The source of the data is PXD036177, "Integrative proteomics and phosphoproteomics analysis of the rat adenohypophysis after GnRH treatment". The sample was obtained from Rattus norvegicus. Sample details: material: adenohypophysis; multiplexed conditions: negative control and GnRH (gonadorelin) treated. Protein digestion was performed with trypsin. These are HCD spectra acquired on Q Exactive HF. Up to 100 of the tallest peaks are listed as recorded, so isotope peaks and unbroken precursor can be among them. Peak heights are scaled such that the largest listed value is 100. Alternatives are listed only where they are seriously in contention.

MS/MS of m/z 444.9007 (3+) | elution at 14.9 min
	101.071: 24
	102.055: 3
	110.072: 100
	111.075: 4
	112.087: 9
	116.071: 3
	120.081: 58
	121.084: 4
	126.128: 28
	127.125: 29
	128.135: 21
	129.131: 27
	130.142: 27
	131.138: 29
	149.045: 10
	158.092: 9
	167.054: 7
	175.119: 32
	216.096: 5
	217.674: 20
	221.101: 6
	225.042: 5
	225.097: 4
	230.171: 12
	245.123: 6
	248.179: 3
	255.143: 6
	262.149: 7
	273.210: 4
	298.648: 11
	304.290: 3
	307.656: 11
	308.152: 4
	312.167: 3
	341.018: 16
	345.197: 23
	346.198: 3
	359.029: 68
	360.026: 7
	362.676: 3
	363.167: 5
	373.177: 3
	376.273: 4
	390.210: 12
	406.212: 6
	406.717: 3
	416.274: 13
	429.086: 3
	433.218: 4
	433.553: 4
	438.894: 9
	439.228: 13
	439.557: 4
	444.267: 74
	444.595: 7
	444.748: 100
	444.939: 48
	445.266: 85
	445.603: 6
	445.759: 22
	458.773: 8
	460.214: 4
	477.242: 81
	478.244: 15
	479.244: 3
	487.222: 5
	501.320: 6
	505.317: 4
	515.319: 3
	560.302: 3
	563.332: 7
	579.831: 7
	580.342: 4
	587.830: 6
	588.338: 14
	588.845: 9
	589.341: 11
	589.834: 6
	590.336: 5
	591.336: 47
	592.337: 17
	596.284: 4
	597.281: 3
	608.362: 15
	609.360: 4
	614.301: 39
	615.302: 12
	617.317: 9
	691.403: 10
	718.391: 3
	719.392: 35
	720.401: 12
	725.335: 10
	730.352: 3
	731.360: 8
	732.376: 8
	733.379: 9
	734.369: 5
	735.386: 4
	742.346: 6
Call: [TMT6plex]-DVFQHSQSR
Confidence: high, 99%
Elemental formula: C54[13C]4H90N17[15N]O18; Error: +1.3 ppm; Bond coverage: 7 of 8; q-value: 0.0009; Residues whose order the peaks leave open: V2-F3
Assigned peaks: 110.072 immonium H, 477.242 y4, 120.081 immonium F, 591.336 b3, 614.301 y5, 719.392 b4, 175.119 y1, 127.125 tag reporter, 131.138 tag reporter, 126.128 tag reporter, 130.142 tag reporter, 129.131 tag reporter, 101.071 immonium Q, 345.197 b1, 128.135 tag reporter, 592.337 b3 13C, 478.244 y4 13C, 439.228 prec-NH3(3+), 416.274 a2, 615.302 y5 13C, 390.210 y3, 720.401 b4 13C, 230.171 cleaved tag, 307.656 y5(2+), 298.648 y5-H2O(2+), 725.335 y6-NH3, 158.092 y1-NH3, 438.894 prec-H2O(3+), 112.087 immonium R-NH3, 262.149 y2, 245.123 y2-NH3, 363.167 y6-NH3(2+), 216.096 internal-SQ, 596.284 y5-H2O, 121.084 immonium F 13C, 111.075 immonium H 13C, 460.214 y4-NH3, 225.097 internal-HS, 362.676 y6-H2O(2+), 346.198 b1 13C, 479.244 y4 13C2